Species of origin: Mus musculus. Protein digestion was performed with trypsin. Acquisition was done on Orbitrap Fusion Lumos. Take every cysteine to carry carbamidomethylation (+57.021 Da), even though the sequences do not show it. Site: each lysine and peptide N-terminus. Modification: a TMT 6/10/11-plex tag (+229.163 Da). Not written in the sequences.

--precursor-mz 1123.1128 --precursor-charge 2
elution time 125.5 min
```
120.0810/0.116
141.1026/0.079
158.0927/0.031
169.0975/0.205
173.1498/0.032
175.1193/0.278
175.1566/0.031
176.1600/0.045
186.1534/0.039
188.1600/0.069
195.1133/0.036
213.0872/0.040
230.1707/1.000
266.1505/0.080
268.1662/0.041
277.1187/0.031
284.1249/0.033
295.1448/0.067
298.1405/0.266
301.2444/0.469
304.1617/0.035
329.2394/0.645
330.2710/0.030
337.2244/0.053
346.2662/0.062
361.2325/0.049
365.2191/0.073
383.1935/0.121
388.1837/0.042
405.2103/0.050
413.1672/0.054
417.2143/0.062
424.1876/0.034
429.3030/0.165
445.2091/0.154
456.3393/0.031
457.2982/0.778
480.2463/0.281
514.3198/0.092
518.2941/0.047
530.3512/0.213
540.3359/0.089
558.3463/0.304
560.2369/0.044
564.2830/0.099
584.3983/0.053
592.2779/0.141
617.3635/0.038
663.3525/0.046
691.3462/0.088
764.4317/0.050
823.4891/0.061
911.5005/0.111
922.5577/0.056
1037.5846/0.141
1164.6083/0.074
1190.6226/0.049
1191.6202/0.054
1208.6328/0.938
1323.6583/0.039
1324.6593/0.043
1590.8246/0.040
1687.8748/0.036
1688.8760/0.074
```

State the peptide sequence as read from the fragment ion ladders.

A precursor at m/z 1123.1128 with charge 2+ means a neutral mass of 2244.211 Da.

The y series is read from the C-terminus and starts from water plus a proton (19.018):
y1 175.1193: +156.1015 = R
y2 304.1617: +129.0424 = E
y3 405.2103: +101.0486 = T
y4 518.2941: +113.0838 = L/I
y5 617.3635: +99.0694 = V
y6 764.4317: +147.0682 = F
y7 911.5005: +147.0688 = F
y(n) 1208.6328: +297.1323 = a stretch that the mass alone does not identify
y(n) 1323.6583: +115.0255 = D
y(n) 1590.8246: +267.1663 = a stretch that the mass alone does not identify
y(n) 1687.8748: +97.0502 = P
The whole peptide (MH+) lies 557.34 above the last y ion, matching a stretch that the mass alone does not identify

b ions in order from the N-terminus, measured from a proton (1.007):
b1 329.2394: +328.2321 = V with the terminal +229.16
b2 457.2982: +128.0588 = Q
b3 558.3463: +101.0481 = T
b(n) 823.4891: +265.1428 = a stretch that the mass alone does not identify
b(n) 922.5577: +99.0686 = V
b(n) 1037.5846: +115.0269 = D

Across the two ladders, b 823.4891 to the complement of y 1590.8246: 168.09 = a mass that would fit A + P

Reading, N- to C-terminus: VQTP{168.09}VD{297.1323}FFVLTER (unresolved stretches are given as masses). Any L could be I.

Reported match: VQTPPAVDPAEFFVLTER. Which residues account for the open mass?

- PA: calculated 168.090, observed 168.09
- PAE: calculated 297.132, observed 297.1323
The whole peptide comes to 2244.199 Da, against 2244.211 measured.

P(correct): 0.99
Interpreted peaks: imm F at 120.08; internal PA-CO at 141.10; y1-NH3 at 158.09; internal PA at 169.10; y1 at 175.12; internal PP at 195.11; internal DP at 213.09; tag ion at 230.17; internal PPA at 266.15; internal PAV at 268.17; internal EF at 277.12; internal DPA at 284.12; internal FF at 295.14; internal PAE at 298.14; a1 at 301.24; y2 at 304.16; b1 at 329.24; internal PPAV at 365.22; internal PAVD at 383.19; y3-NH3 at 388.18; y3 at 405.21; internal DPAE at 413.17; internal EFF at 424.19; a2 at 429.30; internal PAEF at 445.21; b2 at 457.30; internal PPAVD at 480.25; y4 at 518.29; a3 at 530.35; b3-H2O at 540.34; b3 at 558.35; internal PAEFF at 592.28; y5 at 617.36; internal PAEFFV at 691.35; y6 at 764.43; b6 at 823.49; y7 at 911.50; b7 at 922.56; b8 at 1037.58; y10-H2O at 1190.62; y10-H2O+i at 1191.62; y10 at 1208.63; y11 at 1323.66; y11+i at 1324.66; y14 at 1590.82; y15 at 1687.87